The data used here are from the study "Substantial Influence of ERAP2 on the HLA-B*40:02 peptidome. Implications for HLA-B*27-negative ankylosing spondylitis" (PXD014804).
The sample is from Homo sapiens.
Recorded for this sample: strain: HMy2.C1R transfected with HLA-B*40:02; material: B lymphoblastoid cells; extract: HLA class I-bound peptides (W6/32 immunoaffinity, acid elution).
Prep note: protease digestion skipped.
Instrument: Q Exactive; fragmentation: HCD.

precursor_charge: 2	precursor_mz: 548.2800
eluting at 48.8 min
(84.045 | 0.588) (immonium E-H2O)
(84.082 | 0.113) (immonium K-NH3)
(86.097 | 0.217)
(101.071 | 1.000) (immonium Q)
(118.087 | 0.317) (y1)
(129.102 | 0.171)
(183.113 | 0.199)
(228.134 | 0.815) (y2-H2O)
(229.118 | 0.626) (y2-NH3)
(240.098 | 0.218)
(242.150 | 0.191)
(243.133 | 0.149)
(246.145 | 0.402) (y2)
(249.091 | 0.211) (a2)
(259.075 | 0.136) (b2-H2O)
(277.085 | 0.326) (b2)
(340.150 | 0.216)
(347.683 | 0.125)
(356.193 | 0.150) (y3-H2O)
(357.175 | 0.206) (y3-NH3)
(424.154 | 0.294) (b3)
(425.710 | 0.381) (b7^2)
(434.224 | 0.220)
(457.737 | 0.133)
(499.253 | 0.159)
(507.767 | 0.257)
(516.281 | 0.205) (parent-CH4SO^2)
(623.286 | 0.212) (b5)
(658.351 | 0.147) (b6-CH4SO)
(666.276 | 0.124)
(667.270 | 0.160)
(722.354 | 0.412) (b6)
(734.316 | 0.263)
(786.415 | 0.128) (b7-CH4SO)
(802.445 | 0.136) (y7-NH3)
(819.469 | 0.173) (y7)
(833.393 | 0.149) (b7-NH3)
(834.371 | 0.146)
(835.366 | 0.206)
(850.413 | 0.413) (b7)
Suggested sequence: M(ox)EFKAVQQV [99%]
Mods: oxidation on M1; Mass error: +2.2 ppm; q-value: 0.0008; Protein match: Proteasome maturation protein (POMP, Q9Y244); Measured neutral mass: 1094.545 Da